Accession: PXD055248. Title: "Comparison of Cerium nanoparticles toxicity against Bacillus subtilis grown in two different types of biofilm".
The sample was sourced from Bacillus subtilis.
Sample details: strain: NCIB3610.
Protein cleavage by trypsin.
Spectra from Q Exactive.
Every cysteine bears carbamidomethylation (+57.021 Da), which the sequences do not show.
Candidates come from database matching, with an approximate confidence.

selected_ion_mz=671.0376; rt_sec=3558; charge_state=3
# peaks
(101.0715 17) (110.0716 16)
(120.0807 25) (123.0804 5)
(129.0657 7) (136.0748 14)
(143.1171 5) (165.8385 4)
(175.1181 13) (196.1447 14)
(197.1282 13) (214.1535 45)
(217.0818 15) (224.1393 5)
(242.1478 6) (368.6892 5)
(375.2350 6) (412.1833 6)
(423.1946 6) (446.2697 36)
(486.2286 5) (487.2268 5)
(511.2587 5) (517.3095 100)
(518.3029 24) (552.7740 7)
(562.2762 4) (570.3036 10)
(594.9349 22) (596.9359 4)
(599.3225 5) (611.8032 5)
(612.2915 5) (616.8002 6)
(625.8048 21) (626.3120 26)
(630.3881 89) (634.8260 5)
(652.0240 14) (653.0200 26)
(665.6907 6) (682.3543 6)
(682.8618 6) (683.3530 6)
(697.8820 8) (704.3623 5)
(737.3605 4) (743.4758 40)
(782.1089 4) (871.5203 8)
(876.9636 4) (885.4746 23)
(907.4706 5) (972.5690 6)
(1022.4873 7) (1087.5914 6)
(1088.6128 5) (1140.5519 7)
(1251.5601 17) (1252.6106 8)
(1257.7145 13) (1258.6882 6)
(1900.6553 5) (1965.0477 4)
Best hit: QIFDIHGLDTQIIAASIR - near certain
Chemical formula: C90H147N25O27; Calculated mass: 2010.0898 Da; Explained intensity: 70%; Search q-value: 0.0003; Protein: Transaldolase (tal, P19669); Location: 150-167; Measured neutral mass: 2010.091 Da
Ion assignments: y1 175.1181, y3 375.2350, y4 446.2697, y5 517.3095, y6 630.3881, y7 743.4758, y8 871.5203, y9 972.5690, y10 1087.5914, y12 1257.7145, y13++ 697.8820, y16++ 885.4746, b2 242.1478, b10 1140.5519, b11++ 634.8260, y16-NH3++ 876.9636, b2-H2O 224.1393, b4-H2O 486.2286, b4-NH3 487.2268, b5-H2O 599.3225, b6-NH3 737.3605, b6-H2O++ 368.6892, b8-NH3 907.4706, b9-NH3 1022.4873, b9-H2O++ 511.2587, b10-NH3++ 562.2762, b11-H2O++ 625.8048, b11-NH3++ 626.3120, b12-H2O++ 682.3543, a1 101.0715, a2 214.1535, int DT 217.0818, int DIHG 423.1946, imm H 110.0716, imm F 120.0807, b12-H2O++ M+1 682.8618